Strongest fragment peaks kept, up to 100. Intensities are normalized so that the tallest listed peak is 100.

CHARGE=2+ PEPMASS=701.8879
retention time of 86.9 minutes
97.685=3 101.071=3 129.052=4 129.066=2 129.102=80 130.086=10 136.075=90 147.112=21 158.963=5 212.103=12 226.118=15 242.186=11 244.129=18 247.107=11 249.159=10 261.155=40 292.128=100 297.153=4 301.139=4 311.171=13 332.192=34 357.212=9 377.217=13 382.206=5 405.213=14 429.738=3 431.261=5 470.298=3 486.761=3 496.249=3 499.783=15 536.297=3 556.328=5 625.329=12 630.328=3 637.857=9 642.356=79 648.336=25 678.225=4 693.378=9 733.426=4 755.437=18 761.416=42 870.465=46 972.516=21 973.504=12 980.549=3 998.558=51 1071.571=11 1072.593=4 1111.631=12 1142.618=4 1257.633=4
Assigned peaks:
- y1, 147.112
- y2, 261.155
- y3, 332.192
- y4, 431.261
- y6, 642.356
- y7, 755.437
- y8, 870.465
- y9, 998.558
- y9++, 499.783
- y10, 1111.631
- y10++, 556.328
- y11++, 637.857
- b2, 129.066
- b3, 292.128
- b4, 405.213
- b6, 648.336
- b7, 761.416
- b8++, 429.738
- b9, 972.516
- b9++, 486.761
- b10, 1071.571
- b10++, 536.297
- b11, 1142.618
- y1-H2O, 129.102
- y1-NH3, 130.086
- y2-NH3, 244.129
- y6-NH3, 625.329
- y9-H2O, 980.549
- b6-H2O, 630.328
- a2, 101.071
- a4, 377.217
- a7, 733.426
- parent-NH3++, 693.378
- internal-PN, 212.103
- internal-LK, 242.186
- internal-PNV, 311.171
- internal-LKD, 357.212
- internal-PNVA, 382.206
- internal-LKDI, 470.298
- internal-PNVAN, 496.249
- imm(Y), 136.075
Top candidate: GAYLKDIPNVANK (99%)
Modifications: none; Chemical formula: C63H103N17O19; Monoisotopic mass: 1401.7616 Da; Neutral mass: 1401.761 Da

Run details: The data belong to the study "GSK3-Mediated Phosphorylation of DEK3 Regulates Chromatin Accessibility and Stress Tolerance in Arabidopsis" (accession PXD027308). Sample from Arabidopsis thaliana. Digestion enzyme: trypsin. The instrument in this experiment was Q Exactive; ions were fragmented by HCD.